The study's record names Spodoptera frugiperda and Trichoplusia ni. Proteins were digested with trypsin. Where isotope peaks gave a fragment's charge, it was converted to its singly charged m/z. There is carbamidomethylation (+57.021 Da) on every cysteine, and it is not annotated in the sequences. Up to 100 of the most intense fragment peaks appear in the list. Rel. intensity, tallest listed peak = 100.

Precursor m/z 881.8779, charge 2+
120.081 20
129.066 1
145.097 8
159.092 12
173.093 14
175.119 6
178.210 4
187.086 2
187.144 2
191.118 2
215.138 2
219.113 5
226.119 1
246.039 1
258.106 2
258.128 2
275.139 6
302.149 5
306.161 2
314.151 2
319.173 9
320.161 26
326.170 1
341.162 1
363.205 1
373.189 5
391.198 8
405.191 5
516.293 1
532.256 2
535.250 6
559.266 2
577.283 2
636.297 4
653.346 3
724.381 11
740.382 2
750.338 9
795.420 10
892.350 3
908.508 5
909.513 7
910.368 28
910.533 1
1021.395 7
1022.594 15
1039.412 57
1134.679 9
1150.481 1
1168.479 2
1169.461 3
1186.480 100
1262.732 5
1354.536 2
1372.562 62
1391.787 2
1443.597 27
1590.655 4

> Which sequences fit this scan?
* TAFAWFECNTSEGSR - confident

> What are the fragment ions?
* 120.081 = F immonium
* 145.097 = a2
* 159.092 = W immonium
* 173.093 = b2
* 175.119 = y1
* 191.118 = int(AF-CO)
* 219.113 = int(AF)
* 302.149 = b3-H2O
* 319.173 = y3
* 320.161 = b3
* 363.205 = a4
* 373.189 = b4-H2O
* 391.198 = b4
* 405.191 = int(FAW)
* 535.250 = y5
* 559.266 = b5-H2O
* 577.283 = b5
* 636.297 = y6
* 750.338 = y7
* 892.350 = y8-H2O
* 910.368 = y8
* 1021.395 = y9-H2O
* 1039.412 = y9
* 1168.479 = y10-H2O
* 1169.461 = y10-NH3
* 1186.480 = y10
* 1372.562 = y11
* 1443.597 = y12
* 1590.655 = y13

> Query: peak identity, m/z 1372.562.
m/z 1372.562 corresponds to y11, i.e. the last 11 residues (WFECNTSEGSR), charge 1+.

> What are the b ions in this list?
b2, b3, b4 and b5.

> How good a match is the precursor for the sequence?
Calculation gives m/z 881.8781, hence an error of -0.2 ppm.

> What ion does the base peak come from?
m/z 1186.480 corresponds to y10, i.e. the last 10 residues (FECNTSEGSR), charge 1+.